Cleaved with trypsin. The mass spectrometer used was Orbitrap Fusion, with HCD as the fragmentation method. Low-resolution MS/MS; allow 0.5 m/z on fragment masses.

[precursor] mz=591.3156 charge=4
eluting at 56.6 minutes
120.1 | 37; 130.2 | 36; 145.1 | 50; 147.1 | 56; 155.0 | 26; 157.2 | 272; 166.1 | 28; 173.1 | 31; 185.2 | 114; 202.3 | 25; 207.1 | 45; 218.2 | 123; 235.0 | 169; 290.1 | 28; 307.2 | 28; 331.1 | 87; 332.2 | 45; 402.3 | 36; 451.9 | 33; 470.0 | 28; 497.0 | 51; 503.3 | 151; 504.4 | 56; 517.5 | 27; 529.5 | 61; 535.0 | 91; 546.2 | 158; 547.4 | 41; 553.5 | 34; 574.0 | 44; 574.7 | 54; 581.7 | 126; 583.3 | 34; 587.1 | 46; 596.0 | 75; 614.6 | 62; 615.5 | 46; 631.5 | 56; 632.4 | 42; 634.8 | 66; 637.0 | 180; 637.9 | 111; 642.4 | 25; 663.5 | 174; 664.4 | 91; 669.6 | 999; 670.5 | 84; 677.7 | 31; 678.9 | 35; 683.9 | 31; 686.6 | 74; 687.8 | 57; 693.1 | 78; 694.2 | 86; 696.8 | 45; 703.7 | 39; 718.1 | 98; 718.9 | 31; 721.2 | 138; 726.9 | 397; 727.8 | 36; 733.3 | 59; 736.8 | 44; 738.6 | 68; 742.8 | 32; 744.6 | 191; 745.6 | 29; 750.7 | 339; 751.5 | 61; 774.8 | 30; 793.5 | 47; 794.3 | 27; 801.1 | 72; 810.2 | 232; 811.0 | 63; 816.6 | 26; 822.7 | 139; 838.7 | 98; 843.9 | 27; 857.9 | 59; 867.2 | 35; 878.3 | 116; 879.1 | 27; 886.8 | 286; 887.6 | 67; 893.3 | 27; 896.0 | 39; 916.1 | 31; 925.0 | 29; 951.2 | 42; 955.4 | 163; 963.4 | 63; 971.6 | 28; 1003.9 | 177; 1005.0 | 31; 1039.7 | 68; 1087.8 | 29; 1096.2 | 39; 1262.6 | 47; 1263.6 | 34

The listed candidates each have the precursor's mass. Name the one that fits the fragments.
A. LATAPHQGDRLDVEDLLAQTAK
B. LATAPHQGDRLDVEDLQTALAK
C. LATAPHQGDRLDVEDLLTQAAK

Answer: B
Per candidate, the matched b and y ions number 23 for A, 27 for B and 24 for C.

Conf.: almost certain
Marked peaks: 147.1 = y1 | 157.2 = a2 | 185.2 = b2 | 218.2 = y2 | 331.1 = y3 | 402.3 = y4 | 503.3 = y5 | 504.4 = y5 isotope | 631.5 = y6 | 637.0 = y17+++ | 669.6 = y18+++ | 726.9 = y20+++ | 744.6 = y7 | 745.6 = y7 isotope | 750.7 = y21+++ | 810.2 = b15++ | 822.7 = y15++ | 886.8 = y16++ | 955.4 = y17++ | 1003.9 = y18++ | 1087.8 = y10